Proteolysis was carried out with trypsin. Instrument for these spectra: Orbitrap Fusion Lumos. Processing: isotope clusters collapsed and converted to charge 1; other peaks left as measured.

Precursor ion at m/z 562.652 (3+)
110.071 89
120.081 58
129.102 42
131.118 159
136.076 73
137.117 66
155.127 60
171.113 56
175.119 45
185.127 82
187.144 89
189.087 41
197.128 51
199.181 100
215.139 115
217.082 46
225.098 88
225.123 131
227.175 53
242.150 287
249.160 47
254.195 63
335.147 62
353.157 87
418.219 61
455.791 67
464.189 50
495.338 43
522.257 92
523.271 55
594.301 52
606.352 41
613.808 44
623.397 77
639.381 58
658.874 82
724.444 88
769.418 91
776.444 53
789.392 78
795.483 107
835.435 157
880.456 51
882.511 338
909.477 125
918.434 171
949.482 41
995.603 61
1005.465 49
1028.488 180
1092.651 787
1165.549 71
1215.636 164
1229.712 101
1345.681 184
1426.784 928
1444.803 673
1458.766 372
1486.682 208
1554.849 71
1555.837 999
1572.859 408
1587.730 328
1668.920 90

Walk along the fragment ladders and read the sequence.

The neutral mass of the precursor (m/z 562.652, 3+) is 1684.934 Da.

y series, read from the C-terminus, beginning at water plus a proton (19.018):
y1 155.127: +136.109 = K(+8.01)
y2 254.195: +99.068 = V
y4 495.338: +241.143 = possibly L/I + Q (order not shown)
y5 623.397: +128.059 = Q
y6 724.444: +101.047 = T
y7 795.483: +71.039 = A
y8 882.511: +87.028 = S
y9 995.603: +113.092 = L/I
y10 1092.651: +97.048 = P
y11 1229.712: +137.061 = H
y13 1444.803: +215.091 = possibly N + T, or Q + S (order not shown)
y14 1572.859: +128.056 = Q
Mass difference, last y ion to MH+: 113.08 = L/I

b ladder (N-terminus first), start = proton (1.007):
b2 242.150: +241.143 = possibly L/I + Q (order not shown)
b? 594.301: +352.151 = a gap, not read here

From these steps alone: LQ{215.091}HPLSATQ{241.143}VK[Label:13C(6)15N(2)]. Any L could be I.

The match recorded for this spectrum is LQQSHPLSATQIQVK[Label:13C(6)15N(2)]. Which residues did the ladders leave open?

215.091: QS, 215.091 by calculation
241.143: IQ, 241.143 by calculation
The whole peptide comes to 1684.935 Da, against 1684.934 measured.

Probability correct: 99%
Identified fragments: 110.071: immonium H; 137.117: y1-H2O; 155.127: y1; 225.098: int. SH; 225.123: b2-NH3; 242.150: b2; 254.195: y2; 335.147: int. QSH-H2O; 353.157: int. QSH; 495.338: y4; 523.271: b10-H2O^2; 594.301: b5; 623.397: y5; 658.874: y12^2; 724.444: y6; 795.483: y7; 882.511: y8; 995.603: y9; 1092.651: y10; 1229.712: y11; 1426.784: y13-H2O; 1444.803: y13; 1554.849: y14-H2O; 1555.837: y14-NH3; 1572.859: y14